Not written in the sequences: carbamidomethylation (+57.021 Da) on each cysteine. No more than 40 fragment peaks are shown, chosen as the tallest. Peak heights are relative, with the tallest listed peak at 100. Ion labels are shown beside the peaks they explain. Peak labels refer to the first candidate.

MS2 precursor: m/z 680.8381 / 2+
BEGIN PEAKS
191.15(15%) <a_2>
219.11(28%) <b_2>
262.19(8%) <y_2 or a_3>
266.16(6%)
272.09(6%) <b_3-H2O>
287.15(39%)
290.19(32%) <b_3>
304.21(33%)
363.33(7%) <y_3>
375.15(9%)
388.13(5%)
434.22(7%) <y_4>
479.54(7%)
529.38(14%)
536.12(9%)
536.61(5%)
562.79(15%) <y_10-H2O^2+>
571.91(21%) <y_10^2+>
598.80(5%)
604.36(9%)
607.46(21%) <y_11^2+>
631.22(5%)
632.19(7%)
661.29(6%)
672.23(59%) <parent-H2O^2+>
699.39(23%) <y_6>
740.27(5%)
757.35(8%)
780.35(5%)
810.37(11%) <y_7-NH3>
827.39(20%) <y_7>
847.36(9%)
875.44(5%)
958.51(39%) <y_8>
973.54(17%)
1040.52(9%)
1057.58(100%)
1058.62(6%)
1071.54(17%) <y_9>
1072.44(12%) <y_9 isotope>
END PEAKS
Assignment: FAALMQHQATDK [firm, 99%]
Molecular formula: C59H93N17O18S
Theoretical neutral mass: 1359.6605 Da
Precursor mass error: +0.8 ppm
Backbone bonds with an ion: 8 of 11
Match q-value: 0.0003
Taxon: Mus musculus
Measured neutral mass: 1359.662 Da

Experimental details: The specimen is from Mus musculus. The protease here was trypsin. Spectra were recorded on Orbitrap Eclipse using HCD fragmentation. MS2 resolution: low (0.5 m/z tolerance).